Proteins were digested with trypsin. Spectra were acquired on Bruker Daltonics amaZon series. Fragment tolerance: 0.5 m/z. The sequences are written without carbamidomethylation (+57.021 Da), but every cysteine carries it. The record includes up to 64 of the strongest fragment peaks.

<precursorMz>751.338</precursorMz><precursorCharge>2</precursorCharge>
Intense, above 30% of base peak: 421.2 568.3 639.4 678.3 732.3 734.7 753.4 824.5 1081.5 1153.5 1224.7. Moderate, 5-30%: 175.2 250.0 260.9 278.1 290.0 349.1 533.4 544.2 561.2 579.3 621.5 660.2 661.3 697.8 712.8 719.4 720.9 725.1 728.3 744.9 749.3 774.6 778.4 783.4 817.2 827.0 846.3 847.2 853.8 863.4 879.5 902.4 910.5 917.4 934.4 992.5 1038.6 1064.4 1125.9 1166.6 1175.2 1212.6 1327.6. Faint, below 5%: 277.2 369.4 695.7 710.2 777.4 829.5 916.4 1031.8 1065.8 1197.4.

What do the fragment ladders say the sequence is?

Since the precursor at m/z 751.338 has charge 2+, its neutral mass is 1500.661 Da.

Stepping through the y ions from the C-terminus, beginning from water plus a proton (19.018):
y1 175.2: +156.2 = R
y3 421.2: +246.0 = a gap that fits D + M, or F + V, or M(+15.99) + V (order open)
y4 568.3: +147.1 = F
y5 639.4: +71.1 = A
y6 753.4: +114.0 = N
y7 824.5: +71.1 = A
y9 1038.6: +214.1 = a gap that fits D + V, or L/I + T (order open)
y10 1153.5: +114.9 = D
y11 1224.7: +71.2 = A
Beyond the last y ion, up to the whole peptide (MH+): 277.0 = a gap that fits N + Y (order open)

Stepping through the b ions from the N-terminus, beginning from a proton (1.007):
b2 278.1: +277.1 = a gap that fits N + Y (order open)
b3 349.1: +71.0 = A
b5 579.3: +230.2 = a gap that fits D + D, or E + T, or M + V (order open)
b6 678.3: +99.0 = V
b7 749.3: +71.0 = A
b8 863.4: +114.1 = N
b9 934.4: +71.0 = A
b10 1081.5: +147.1 = F
b11 1212.6: +131.1 = M
b12 1327.6: +115.0 = D
Going from the last b ion to the whole peptide (MH+ minus water): 156.1 = R

The complement of y 1038.6 lies 115.2 from b 579.3: D

That gives [277.1 Da]ADDVANAFMDR; these steps do not settle the rest.

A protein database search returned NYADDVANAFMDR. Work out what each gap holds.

- NY: calculated 277.106, observed 277.1
Calculated mass 1500.630 Da; observed 1500.661 Da.

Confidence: 99%
Labelled peaks: 175.2 = y1, 421.2 = y3, 568.3 = y4, 639.4 = y5, 753.4 = y6, 824.5 = y7, 1038.6 = y9, 1153.5 = y10, 1224.7 = y11, 278.1 = b2, 349.1 = b3, 579.3 = b5, 678.3 = b6, 749.3 = b7, 863.4 = b8, 934.4 = b9, 1081.5 = b10, 1212.6 = b11, 1327.6 = b12, 561.2 = b5-H2O, 661.3 = b6-NH3, 732.3 = b7-NH3, 846.3 = b8-NH3, 916.4 = b9-H2O, 917.4 = b9-NH3, 1064.4 = b10-NH3